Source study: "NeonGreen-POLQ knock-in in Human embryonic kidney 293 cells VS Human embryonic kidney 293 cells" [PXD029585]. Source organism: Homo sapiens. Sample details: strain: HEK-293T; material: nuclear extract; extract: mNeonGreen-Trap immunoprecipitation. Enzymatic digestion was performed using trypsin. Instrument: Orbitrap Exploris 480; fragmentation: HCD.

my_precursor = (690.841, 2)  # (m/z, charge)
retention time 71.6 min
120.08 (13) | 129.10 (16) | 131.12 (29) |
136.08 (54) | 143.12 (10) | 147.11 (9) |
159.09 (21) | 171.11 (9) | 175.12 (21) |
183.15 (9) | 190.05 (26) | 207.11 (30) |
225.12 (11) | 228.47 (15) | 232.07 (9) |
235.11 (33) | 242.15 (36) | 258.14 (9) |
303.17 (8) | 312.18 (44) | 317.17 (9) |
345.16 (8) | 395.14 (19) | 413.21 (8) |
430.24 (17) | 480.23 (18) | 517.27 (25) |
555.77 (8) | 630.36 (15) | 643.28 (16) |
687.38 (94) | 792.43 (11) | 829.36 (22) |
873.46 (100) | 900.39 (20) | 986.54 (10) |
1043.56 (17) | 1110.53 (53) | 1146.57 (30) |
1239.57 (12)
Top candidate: YACGLWGLSPASR
Certainty: 99%
PTMs: none
Backbone bonds with an ion: 9 of 12
Protein: Isoform 6 of Splicing factor 1 (SF1, Q15637-6)
Peak assignments:
120.08 (13) "n/a" | 129.10 (16) "n/a" | 131.12 (29) "n/a" |
136.08 (54) "imm(Y)" | 143.12 (10) "internal-GL-CO" | 147.11 (9) "n/a" |
159.09 (21) "imm(W)" | 171.11 (9) "internal-GL" | 175.12 (21) "y1" |
183.15 (9) "n/a" | 190.05 (26) "n/a" | 207.11 (30) "a2" |
225.12 (11) "n/a" | 228.47 (15) "n/a" | 232.07 (9) "internal-ACG" |
235.11 (33) "b2" | 242.15 (36) "n/a" | 258.14 (9) "internal-GLS" |
303.17 (8) "n/a" | 312.18 (44) "n/a" | 317.17 (9) "n/a" |
345.16 (8) "internal-ACGL" | 395.14 (19) "b4" | 413.21 (8) "y4-NH3" |
430.24 (17) "y4" | 480.23 (18) "n/a" | 517.27 (25) "y5" |
555.77 (8) "n/a" | 630.36 (15) "y6" | 643.28 (16) "n/a" |
687.38 (94) "y7" | 792.43 (11) "n/a" | 829.36 (22) "n/a" |
873.46 (100) "y8" | 900.39 (20) "n/a" | 986.54 (10) "y9" |
1043.56 (17) "y10" | 1110.53 (53) "n/a" | 1146.57 (30) "y11" |
1239.57 (12) "n/a"
Likely co-fragmented peptide: LQYAVSGLEPLAWSEDHR, 3+, precursor 691.01. Ions: b2 242.15, y2 312.18, y5 643.28, y6 829.36, y7 900.39, y9 1110.53, y10 1239.57